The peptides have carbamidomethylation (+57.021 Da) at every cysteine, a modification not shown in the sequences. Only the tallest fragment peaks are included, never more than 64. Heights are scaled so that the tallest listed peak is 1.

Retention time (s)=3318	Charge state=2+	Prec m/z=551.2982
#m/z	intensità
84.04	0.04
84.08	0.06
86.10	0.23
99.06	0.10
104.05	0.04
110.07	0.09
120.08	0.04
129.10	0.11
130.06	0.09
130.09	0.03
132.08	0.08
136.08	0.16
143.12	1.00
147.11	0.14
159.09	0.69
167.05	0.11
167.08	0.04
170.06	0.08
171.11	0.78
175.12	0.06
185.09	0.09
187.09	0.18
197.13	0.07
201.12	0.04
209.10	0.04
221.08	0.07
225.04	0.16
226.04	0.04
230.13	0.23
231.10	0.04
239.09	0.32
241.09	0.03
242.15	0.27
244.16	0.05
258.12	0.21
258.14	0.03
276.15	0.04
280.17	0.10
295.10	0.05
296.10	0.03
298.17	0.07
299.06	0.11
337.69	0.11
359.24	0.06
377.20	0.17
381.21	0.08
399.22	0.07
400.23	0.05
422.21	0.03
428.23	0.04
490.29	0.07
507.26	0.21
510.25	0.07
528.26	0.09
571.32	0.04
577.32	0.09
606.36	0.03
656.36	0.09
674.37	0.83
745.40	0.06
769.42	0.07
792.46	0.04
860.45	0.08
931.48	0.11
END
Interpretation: AVAWPSLTEK [confident, 99%]
Modifications: none | Theoretical neutral mass: 1100.5866 Da | Mass error: -4.3 ppm | Intensity explained: 72% | From protein: Putative 2,3-bisphosphoglycerate-independent phosphoglycerate mutase (apgM, A0A0K2GIS0) | Species: Nitrospira moscoviensis | Precursor neutral mass: 1100.582 Da
Peak identities:
147.11,y1
276.15,y2
377.20,y3
490.29,y4
577.32,y5
674.37,y6
337.69,y6++
860.45,y7
931.48,y8
171.11,b2
242.15,b3
428.23,b4
129.10,y1-H2O
130.09,y1-NH3
258.14,y2-H2O
656.36,y6-H2O
422.21,y7-NH3++
507.26,b5-H2O
143.12,a2
400.23,a4
167.08,internal PS-H2O
185.09,internal PS
201.12,internal SL
230.13,internal AW-CO
231.10,internal TE
258.12,internal AW
280.17,internal PSL-H2O
298.17,internal PSL
399.22,internal PSLT
528.26,internal PSLTE
84.04,immonium E-H2O
84.08,immonium K-NH3
86.10,immonium L/I
159.09,immonium W

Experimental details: The biological source of the sample is Nitrospira moscoviensis. Recorded for this sample: run type: fraction series; strain: M-1; genome: NZ_CP011801.1; material: cells; medium: NOB mineral salts medium with nitrite; setting: membrane bioreactor, steady state; extract: soluble protein fraction, high pH reversed-phase fractionated; fraction: high pH fraction 6. Peptides were generated by digestion with trypsin. MS/MS acquired on Q Exactive.